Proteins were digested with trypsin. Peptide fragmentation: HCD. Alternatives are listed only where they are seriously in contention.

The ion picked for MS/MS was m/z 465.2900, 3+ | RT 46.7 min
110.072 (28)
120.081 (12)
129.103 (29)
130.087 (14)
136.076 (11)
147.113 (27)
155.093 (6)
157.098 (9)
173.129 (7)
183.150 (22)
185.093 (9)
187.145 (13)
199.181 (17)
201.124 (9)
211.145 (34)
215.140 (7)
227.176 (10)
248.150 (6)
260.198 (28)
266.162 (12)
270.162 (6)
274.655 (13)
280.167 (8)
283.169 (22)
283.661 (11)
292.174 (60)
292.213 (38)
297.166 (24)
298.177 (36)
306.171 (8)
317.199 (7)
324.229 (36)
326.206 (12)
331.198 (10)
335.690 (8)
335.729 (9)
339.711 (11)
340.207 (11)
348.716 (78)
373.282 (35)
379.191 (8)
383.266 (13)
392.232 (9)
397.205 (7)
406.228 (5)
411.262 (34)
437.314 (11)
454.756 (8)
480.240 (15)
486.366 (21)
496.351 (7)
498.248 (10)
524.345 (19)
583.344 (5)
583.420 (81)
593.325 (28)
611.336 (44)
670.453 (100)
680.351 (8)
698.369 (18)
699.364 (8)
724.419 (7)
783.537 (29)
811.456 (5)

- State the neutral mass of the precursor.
  It is 1392.848 Da, since (m/z − 1.00728) × 3 gives that value.

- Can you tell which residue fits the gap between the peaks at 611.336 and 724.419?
  Spacing 113.083 -> leucine or isoleucine (L/I), residue mass 113.084.

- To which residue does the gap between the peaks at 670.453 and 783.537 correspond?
  With a residue mass of 113.084, leucine or isoleucine (L/I) matches the gap of 113.084.

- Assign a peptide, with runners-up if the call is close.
  HKMTLISPIILK (probable)

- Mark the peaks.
  110.072 (imm. H) | 129.103 (y1-H2O) | 130.087 (y1-NH3) | 147.113 (y1) | 157.098 (SP-CO internal) | 173.129 (IS-CO internal) | 183.150 (PI-CO internal) | 185.093 (SP internal) | 187.145 (y3++) | 199.181 (LI-CO internal) | 201.124 (IS internal) | 211.145 (PI internal) | 215.140 (TL internal) | 227.176 (LI internal) | 248.150 (b2-H2O) | 260.198 (y2) | 266.162 (b2) | 280.167 (ISP-H2O internal) | 292.213 (y5++) | 297.166 (b5-H2O++) | 298.177 (ISP internal) | 306.171 (b5++) | 324.229 (PII internal) | 335.729 (y6++) | 373.282 (y3) | 379.191 (b3-H2O) | 383.266 (y7-H2O++) | 397.205 (b3) | 406.228 (b7++) | 411.262 (LISP internal) | 437.314 (PIIL internal) | 454.756 (b8++) | 480.240 (b4-H2O) | 486.366 (y4) | 498.248 (b4) | 583.344 (a5) | 583.420 (y5) | 593.325 (b5-H2O) | 611.336 (b5) | 670.453 (y6) | 724.419 (b6) | 783.537 (y7) | 811.456 (b7)

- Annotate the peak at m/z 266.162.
  It is b2 at m/z 266.162: the first 2 residues (HK), charge 1+.

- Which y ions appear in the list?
  y1, y2, y3, y4, y5, y6 and y7.